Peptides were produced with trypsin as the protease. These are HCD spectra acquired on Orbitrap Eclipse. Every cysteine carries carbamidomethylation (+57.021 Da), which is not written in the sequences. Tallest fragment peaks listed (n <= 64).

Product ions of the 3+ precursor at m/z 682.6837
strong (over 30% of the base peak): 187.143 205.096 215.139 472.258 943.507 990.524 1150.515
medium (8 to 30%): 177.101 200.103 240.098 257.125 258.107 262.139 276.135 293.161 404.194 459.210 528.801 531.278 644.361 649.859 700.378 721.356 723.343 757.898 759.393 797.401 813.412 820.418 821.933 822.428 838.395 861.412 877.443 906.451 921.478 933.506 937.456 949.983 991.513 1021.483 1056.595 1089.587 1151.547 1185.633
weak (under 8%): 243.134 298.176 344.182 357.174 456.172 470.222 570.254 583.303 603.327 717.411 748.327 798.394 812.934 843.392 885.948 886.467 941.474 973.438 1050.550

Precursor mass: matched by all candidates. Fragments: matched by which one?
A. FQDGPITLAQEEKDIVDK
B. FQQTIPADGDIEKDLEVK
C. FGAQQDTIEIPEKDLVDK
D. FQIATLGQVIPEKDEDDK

C (FGAQQDTIEIPEKDLVDK). b and y ions matched in the spectrum: 6 for A, 6 for B, 19 for C and 4 for D.

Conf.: very high
Marked peaks:
177.101,a2
187.143,int(TI-CO)
200.103,int(AQ)
205.096,b2
215.139,int(TI)
243.134,int(IE)
257.125,int(QQ)
262.139,y2
276.135,b3
344.182,y3-NH3
404.194,b4
459.210,int(DTIE)
470.222,int(PEKD)
472.258,y8(2+)
528.801,y9(2+)
583.303,int(PEKDL)
649.859,y11(2+)
700.378,y12(2+)
717.411,y6
748.327,b7
757.898,y13(2+)
812.934,y14-H2O(2+)
813.412,y14-NH3(2+)
821.933,y14(2+)
822.428,y14(2+) iso1
843.392,b8-H2O
861.412,b8
877.443,y15-NH3(2+)
885.948,y15(2+)
921.478,y16(2+)
941.474,b17-H2O(2+)
943.507,y8
949.983,y17(2+)
973.438,b9-NH3
1056.595,y9
1185.633,y10
Probably mixed in: SSTVGLVTLNDMK [z=2] - b7 644.361, y6 721.356, y7 820.418, y8 933.506, y9 990.524